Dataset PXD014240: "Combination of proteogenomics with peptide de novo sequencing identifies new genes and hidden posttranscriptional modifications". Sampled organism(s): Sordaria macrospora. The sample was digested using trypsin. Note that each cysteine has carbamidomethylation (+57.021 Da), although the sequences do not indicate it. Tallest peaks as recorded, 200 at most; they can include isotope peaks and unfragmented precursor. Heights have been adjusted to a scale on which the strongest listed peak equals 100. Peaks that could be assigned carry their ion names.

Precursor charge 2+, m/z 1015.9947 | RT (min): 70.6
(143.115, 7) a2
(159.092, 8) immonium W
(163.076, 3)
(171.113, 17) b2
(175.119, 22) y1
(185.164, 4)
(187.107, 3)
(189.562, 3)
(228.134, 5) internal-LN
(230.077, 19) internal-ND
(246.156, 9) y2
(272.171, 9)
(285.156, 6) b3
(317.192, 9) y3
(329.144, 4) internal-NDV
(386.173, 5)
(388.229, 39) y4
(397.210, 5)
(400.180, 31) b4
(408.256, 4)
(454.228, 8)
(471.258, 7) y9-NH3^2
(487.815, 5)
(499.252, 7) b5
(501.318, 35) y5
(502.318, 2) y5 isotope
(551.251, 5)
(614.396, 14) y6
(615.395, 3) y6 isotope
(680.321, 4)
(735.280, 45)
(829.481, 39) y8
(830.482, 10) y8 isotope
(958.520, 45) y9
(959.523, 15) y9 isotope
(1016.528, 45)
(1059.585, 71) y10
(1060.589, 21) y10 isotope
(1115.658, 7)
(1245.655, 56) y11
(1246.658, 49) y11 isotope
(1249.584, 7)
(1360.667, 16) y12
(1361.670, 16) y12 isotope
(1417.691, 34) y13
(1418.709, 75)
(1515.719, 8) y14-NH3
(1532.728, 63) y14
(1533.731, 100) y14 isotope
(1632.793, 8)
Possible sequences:
  GLNDVDGDWTESQIIAAAR (secure)
Calculated monoisotopic mass: 2029.9705 Da | Mass error: +2.1 ppm | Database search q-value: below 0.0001 | From protein: SIP5 protein (SMACR_03305, A0A8S9A3K6) | Position in protein: 139-157 | Species: Sordaria macrospora | Observed mass: 2029.975 Da | Order taken from the database: G1-L2, S12-Q13